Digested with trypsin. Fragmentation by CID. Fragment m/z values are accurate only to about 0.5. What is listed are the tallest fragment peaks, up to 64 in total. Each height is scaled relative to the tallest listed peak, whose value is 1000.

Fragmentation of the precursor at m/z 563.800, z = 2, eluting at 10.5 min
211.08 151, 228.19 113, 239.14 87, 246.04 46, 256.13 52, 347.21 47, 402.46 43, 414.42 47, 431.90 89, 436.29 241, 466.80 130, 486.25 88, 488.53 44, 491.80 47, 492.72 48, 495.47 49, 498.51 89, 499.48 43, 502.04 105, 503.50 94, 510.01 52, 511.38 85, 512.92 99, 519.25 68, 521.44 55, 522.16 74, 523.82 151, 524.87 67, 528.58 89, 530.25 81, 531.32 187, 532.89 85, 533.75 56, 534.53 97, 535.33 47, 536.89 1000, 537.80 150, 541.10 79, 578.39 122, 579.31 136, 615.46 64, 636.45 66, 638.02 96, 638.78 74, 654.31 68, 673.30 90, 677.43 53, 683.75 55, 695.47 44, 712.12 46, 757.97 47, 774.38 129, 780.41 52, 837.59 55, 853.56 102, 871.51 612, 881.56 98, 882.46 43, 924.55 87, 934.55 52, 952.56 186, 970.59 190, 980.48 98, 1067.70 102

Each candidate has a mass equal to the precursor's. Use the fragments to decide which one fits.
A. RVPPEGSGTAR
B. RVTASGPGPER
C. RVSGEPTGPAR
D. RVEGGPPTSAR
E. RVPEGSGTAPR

A, that is, RVPPEGSGTAR. Matching the b and y ions to the spectrum gives 13 for A, 5 for B, 7 for C, 10 for D and 7 for E.

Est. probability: 0.99
Fragment assignments:
347.21,y3
677.43,y7
774.38,y8
871.51,y9
436.29,y9²⁺
970.59,y10
256.13,b2
579.31,b5
636.45,b6
780.41,b8
881.56,b9
952.56,b10
531.32,y6-NH3
239.14,b2-NH3
934.55,b10-H2O
695.47,a7
924.55,a10
228.19,y2-H2O or a2
853.56,a9 or y9-H2O
882.46,b9 isotope